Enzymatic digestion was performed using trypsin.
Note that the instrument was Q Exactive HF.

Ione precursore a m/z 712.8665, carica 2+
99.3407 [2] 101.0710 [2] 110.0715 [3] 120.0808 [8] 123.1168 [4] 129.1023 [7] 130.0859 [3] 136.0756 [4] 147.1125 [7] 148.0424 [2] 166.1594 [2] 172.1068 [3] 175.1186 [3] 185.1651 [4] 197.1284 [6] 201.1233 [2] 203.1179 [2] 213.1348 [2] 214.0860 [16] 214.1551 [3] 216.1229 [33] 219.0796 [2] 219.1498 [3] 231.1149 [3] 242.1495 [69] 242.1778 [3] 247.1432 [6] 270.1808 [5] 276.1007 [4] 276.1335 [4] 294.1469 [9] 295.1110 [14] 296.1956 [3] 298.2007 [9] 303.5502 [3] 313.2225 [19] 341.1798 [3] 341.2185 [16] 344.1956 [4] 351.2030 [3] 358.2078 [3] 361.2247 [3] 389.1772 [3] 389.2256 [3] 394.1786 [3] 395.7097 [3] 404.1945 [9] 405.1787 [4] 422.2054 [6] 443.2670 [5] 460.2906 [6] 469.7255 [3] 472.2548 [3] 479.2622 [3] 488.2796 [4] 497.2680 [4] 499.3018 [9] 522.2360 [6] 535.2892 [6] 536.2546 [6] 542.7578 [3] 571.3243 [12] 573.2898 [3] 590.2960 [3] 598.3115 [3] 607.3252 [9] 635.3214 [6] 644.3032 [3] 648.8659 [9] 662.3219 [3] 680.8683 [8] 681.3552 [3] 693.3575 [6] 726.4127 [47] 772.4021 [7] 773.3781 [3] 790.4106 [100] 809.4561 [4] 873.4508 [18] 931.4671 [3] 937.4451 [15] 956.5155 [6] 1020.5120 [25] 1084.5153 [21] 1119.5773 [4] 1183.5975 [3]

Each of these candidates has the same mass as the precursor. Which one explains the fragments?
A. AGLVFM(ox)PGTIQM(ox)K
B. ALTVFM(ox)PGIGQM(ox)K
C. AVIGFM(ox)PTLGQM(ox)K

Option: A; peptide: AGLVFM(ox)PGTIQM(ox)K.

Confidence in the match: 99%
Labelled peaks: 147.1125 y1; 294.1469 y2; 422.2054 y3; 535.2892 y4; 693.3575 y6; 790.4106 y7; 395.7097 y7(2+); 937.4451 y8; 1084.5153 y9; 542.7578 y9(2+); 242.1495 b3; 341.2185 b4; 488.2796 b5; 635.3214 b6; 129.1023 y1-18; 130.0859 y1-17; 358.2078 y3-64; 404.1945 y3-18; 405.1787 y3-17; 726.4127 y7-64; 772.4021 y7-18; 773.3781 y7-17; 873.4508 y8-64; 1020.5120 y9-64; 1119.5773 y10-64; 571.3243 b6-64; 101.0710 a2; 214.1551 a3; 313.2225 a4; 460.2906 a5; 607.3252 a6; 680.8683 p-64(2+); 219.1498 VF-28 internal; 247.1432 VF internal; 270.1808 GLV internal; 276.1007 QM(ox) internal; 295.1110 FM(ox) internal; 394.1786 VFM(ox) internal; 497.2680 PGTIQ internal; 644.3032 PGTIQM(ox) internal; 120.0808 immonium F